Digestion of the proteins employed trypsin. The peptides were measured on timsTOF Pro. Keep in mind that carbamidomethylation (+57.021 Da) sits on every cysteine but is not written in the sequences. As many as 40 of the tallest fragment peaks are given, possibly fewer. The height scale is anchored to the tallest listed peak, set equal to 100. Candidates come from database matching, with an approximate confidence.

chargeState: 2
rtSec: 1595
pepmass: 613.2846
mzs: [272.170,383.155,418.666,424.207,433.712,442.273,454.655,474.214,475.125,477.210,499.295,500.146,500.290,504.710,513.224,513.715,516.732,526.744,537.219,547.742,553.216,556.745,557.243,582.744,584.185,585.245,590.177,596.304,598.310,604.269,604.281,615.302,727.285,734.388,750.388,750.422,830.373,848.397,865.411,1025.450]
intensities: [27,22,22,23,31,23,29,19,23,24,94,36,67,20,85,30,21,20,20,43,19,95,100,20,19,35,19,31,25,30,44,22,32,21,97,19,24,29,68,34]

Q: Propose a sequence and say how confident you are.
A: LSCDHNGGLPR
Match probability: 99%

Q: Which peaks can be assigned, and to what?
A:
y2+: 272.17
y8-H2O++: 424.21
y4+: 442.27
y5+: 499.30
y9-NH3++: 504.71
y9++: 513.22
y10-H2O++: 547.74
y10++: 556.75
y10++ M+1: 557.24
y6-NH3+: 596.30
prec-H2O++: 604.28
b6+: 727.29
y7+: 750.39
y8-NH3+: 848.40
y8+: 865.41
y9+: 1025.45

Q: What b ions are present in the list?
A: b6.

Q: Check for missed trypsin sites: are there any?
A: None were missed.

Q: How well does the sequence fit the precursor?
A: The theoretical value, m/z 613.2908, yields a relative error of -10.0 ppm.

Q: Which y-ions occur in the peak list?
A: y2, y4, y5, y7, y8, y9 and y10.